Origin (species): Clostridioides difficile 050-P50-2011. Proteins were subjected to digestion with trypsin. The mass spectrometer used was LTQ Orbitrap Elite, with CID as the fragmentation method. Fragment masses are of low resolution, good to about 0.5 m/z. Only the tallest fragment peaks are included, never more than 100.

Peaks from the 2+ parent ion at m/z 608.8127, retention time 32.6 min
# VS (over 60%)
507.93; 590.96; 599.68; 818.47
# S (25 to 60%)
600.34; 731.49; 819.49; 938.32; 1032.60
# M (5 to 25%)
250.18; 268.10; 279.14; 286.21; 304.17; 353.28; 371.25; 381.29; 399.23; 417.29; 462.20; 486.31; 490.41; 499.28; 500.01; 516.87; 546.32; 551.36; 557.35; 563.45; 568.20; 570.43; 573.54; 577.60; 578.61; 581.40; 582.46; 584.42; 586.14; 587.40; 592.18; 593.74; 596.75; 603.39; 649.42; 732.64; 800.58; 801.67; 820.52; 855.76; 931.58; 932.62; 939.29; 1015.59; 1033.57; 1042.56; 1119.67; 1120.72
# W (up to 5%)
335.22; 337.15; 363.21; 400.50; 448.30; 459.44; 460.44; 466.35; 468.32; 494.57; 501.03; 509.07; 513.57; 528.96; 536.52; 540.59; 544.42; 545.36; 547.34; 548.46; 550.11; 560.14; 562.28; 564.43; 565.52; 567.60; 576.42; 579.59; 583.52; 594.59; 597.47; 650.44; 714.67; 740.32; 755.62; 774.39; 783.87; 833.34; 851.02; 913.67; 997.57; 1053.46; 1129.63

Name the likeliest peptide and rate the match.
PSTLSQGELER
Assignment confidence: secure, 99%
Other candidates: none close

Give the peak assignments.
y9-H2O 2+ (507.93); y7 (818.47); p-H2O 2+ (599.68); y7 isotope (819.49); y6 (731.49); y9 (1032.60); y5 (603.39); y8 (931.58); y3 (417.29); y10 (1119.67); y8 isotope (932.62); b8 (800.58); b5 (486.31); b3-H2O (268.10); y9 isotope (1033.57); a4 (371.25); b4 (399.23); y9 2+ (516.87); b3 (286.21); y10 isotope (1120.72); b10 (1042.56); y9-NH3 (1015.59); y6 isotope (732.64); b4-H2O (381.29); y4 (546.32); y2 (304.17); b8 isotope (801.67); b5-H2O (468.32)

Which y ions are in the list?
y2, y3, y4, y5, y6, y7, y8, y9 and y10.

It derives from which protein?
NAD-specific glutamate dehydrogenase (gluD, P27346), residues 114 to 124 (other genes whose proteins hold it: 1).